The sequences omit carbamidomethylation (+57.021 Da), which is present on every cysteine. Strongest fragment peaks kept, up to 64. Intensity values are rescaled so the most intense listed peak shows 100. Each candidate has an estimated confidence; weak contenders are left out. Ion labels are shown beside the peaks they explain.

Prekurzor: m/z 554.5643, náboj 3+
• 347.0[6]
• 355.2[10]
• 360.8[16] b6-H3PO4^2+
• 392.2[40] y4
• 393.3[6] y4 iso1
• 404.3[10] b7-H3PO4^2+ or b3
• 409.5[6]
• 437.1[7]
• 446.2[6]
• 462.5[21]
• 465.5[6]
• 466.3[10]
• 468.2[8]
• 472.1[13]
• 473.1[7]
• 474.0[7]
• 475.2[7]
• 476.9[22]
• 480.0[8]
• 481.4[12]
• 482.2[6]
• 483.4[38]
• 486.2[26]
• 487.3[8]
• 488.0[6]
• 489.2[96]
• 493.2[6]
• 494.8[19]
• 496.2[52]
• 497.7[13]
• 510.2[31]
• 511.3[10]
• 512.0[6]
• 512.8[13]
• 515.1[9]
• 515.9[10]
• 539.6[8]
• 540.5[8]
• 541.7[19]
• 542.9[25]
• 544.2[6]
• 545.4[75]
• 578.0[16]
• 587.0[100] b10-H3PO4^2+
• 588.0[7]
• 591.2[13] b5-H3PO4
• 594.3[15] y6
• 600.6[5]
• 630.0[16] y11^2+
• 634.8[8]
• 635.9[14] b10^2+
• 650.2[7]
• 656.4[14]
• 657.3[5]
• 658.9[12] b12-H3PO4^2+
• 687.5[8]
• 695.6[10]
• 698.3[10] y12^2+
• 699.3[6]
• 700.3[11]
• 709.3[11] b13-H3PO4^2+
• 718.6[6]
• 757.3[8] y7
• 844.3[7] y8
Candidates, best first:
1) S(ph)VHREESYSDSGTK, probability 0.98
Theoretical neutral mass: 1660.6730 Da; Mass error: -1.2 ppm; Cleavages seen: 6 of 13; Protein: Calmodulin-regulated spectrin-associated protein 1 (Camsap1, A2AHC3); Protein's organism: Mus musculus; Measured neutral mass: 1660.671 Da; Order taken from the database: S1-V2, R4-E6, S9-D10, S11-K14

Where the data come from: The sample under study is from Mus musculus. Reduction/alkylation, Lys-C and trypsin digestion, C18 desalting, TiO2 phosphopeptide enrichment, LC-MS/MS on LTQ Orbitrap Elite. The sample: strain: JAWS II; extract: TiO2 phosphopeptide enrichment. The instrument used was LTQ Orbitrap Elite. MS2 resolution: low (0.5 m/z tolerance).